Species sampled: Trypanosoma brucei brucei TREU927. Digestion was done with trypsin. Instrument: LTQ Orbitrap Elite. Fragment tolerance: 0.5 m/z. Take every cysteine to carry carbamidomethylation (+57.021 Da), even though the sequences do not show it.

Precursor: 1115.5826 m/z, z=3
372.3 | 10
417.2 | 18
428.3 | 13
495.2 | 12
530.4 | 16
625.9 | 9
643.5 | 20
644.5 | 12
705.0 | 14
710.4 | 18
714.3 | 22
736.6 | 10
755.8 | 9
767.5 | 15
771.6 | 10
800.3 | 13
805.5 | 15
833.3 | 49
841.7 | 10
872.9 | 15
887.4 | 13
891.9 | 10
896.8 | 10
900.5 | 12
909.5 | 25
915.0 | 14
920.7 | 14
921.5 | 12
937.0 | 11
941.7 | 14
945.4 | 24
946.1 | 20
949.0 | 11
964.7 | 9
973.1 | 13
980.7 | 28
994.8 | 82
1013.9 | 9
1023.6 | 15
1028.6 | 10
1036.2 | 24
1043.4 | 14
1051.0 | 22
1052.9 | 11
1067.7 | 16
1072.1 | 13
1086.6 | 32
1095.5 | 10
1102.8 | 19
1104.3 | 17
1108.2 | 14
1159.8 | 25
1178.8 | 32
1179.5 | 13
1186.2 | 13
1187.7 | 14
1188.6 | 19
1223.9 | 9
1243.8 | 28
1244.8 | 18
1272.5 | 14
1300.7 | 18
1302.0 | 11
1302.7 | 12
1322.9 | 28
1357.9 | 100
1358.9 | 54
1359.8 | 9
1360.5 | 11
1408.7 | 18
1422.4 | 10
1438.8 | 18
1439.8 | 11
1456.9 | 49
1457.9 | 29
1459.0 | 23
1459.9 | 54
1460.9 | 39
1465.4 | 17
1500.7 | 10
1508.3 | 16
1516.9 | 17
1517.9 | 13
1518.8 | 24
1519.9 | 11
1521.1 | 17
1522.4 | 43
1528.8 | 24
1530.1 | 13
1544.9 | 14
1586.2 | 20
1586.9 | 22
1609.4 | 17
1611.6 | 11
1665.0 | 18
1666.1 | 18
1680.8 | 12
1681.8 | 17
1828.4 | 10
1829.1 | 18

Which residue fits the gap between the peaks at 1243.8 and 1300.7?
Peak-to-peak difference 56.9; matches glycine (G), residue mass 57.0.

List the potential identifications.
1) KLADNCTGLQGFLVYHAVGGGTGSGLGALLLER [confident]

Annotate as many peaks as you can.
{"y3": 417.2, "y4": 530.4, "y5": 643.5, "y6": 714.3, "y7": 771.6, "y9": 941.7, "y10": 1028.6, "y13": 1243.8, "y14": 1300.7, "y15": 1357.9, "y16": 1456.9, "y18": 1665.0, "y18(2+)": 833.3, "y30(2+)": 1516.9, "b4": 428.3, "b15": 1680.8, "b16(2+)": 909.5, "b18(2+)": 994.8, "b32(2+)": 1586.2, "y13 iso1": 1244.8, "y15 iso1": 1358.9, "y16 iso1": 1457.9, "y18 iso1": 1666.1}

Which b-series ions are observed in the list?
b4, b15, b16, b18 and b32.

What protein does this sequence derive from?
Tubulin alpha chain (TB927.1.2340, Q4GYY5), residues 124 to 156.

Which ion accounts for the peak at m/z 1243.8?
Ion: y13. m/z: 1243.8. Corresponds to the last 13 residues (GTGSGLGALLLER), charge 1+.

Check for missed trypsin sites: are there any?
After K1; 1 in total.